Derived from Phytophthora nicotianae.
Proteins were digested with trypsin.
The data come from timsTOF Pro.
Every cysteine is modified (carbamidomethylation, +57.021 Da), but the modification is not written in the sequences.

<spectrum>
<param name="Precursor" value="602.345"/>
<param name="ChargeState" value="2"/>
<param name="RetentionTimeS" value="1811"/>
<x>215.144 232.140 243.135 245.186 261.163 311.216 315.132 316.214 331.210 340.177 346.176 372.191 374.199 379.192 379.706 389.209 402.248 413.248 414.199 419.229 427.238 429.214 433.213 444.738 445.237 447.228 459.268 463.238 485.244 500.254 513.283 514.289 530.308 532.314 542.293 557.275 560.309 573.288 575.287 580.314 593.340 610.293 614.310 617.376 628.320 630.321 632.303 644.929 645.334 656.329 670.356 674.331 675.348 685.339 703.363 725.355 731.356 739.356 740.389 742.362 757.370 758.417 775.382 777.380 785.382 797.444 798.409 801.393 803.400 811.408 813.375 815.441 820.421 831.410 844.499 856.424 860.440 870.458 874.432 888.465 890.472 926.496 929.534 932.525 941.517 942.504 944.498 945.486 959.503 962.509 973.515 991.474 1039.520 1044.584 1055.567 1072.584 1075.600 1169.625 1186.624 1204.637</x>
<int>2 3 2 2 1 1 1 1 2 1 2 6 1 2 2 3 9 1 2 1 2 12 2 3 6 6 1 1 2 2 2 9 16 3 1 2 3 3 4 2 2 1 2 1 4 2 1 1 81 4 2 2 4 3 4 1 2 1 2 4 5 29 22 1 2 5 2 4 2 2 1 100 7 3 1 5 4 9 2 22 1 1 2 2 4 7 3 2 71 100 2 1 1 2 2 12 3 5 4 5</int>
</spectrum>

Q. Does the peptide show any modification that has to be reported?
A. The answer is no.

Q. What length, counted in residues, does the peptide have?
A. Residue count: 11.

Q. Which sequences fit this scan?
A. KQGMQTTIALL (99%)

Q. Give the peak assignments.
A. 245.19 [y2], 379.19 [b7-H2O(2+)], 444.74 [b8(2+)], 573.29 [b5], 593.34 [precursor-H2O(2+)], 656.33 [b6-H2O], 674.33 [b6], 757.37 [b7-H2O], 775.38 [b7], 870.46 [b8-H2O], 888.47 [b8], 929.53 [y9-H2O], 959.50 [b9], 1055.57 [b10-NH3], 1072.58 [b10], 1075.60 [y10]

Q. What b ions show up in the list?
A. b5, b6, b7, b8, b9 and b10.

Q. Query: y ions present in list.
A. y2 and y10.

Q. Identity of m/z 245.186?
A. m/z 245.186: y2, the last 2 residues (LL), charge 1+.